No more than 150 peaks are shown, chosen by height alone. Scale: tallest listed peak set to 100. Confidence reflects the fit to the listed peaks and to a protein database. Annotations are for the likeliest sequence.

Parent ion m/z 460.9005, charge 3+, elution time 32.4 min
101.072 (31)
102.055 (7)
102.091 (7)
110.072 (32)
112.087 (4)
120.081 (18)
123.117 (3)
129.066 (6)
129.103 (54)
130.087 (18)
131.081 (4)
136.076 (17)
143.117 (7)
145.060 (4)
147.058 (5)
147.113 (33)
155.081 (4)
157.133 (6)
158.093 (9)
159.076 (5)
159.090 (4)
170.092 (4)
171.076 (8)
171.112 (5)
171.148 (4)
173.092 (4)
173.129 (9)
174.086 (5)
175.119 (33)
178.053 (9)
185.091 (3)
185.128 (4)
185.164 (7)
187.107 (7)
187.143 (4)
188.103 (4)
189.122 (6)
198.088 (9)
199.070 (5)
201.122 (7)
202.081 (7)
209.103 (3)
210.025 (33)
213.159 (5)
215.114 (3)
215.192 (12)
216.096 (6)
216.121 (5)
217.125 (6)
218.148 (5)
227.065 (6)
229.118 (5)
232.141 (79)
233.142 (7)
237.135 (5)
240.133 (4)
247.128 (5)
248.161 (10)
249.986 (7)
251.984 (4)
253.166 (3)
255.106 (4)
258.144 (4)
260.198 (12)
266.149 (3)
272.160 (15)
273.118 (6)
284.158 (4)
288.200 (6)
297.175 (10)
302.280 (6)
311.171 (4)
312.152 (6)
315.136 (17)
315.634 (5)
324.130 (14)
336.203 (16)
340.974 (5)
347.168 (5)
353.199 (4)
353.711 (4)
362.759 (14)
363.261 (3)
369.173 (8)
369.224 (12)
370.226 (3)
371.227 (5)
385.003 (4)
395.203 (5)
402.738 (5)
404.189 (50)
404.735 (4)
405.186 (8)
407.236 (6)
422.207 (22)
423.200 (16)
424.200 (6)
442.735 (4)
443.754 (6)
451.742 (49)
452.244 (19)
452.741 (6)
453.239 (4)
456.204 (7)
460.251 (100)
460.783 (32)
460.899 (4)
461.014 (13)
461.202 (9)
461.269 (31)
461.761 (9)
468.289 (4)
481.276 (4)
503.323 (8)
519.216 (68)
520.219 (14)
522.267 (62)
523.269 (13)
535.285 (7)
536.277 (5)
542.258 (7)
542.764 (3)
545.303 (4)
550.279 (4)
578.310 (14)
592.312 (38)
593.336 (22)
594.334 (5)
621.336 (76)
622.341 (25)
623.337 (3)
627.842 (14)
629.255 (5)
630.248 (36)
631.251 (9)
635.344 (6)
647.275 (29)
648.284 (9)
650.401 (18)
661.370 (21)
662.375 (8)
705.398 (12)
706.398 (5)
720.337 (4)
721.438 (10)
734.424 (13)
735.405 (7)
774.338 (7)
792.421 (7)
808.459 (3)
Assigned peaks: 175.119 -> y1 | 232.141 -> y2 | 347.168 -> y3 | 174.086 -> y3++ | 404.189 -> y4 | 519.216 -> y5 | 647.275 -> y6 | 336.203 -> b3 | 407.236 -> b4 | 522.267 -> b5 | 621.336 -> b6 | 311.171 -> b6++ | 734.424 -> b7 | 158.093 -> y1-NH3 | 215.114 -> y2-NH3 | 630.248 -> y6-NH3 | 315.136 -> y6-H2O++ | 171.148 -> a2 | 460.899 -> precursor+++ | 324.130 -> int. HAD | 423.200 -> int. VHAD | 101.072 -> imm. Q | 110.072 -> imm. H | 112.087 -> imm. R-NH3 | 233.142 -> y2 M+1 | 424.200 -> int. VHAD M+1 | 520.219 -> y5 M+1 | 523.269 -> b5 M+1 | 622.341 -> b6 M+1 | 631.251 -> y6-NH3 M+1 | 648.284 -> y6 M+1
Best candidate: VVHADVLQDGDGR [secure]
Calculated monoisotopic mass: 1379.6793 Da
Bond coverage: 10 of 12
Source protein: RRM domain-containing protein (Esi_0174_0047, D8LGN3)
Protein positions: 340-352
Taxon: Ectocarpus siliculosus
Observed mass: 1379.680 Da
Residues the ladder does not order: V1-H3

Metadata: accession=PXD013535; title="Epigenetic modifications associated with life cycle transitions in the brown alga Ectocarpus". In terms of species, the sample is from Ectocarpus siliculosus. The sample: strain: Ec32; material: histones from isolated nuclei; extract: acid-extracted histones, SDS-PAGE gel band, protease digest. The protease used was trypsin. The instrument was Q Exactive HF-X, and the fragmentation method was HCD.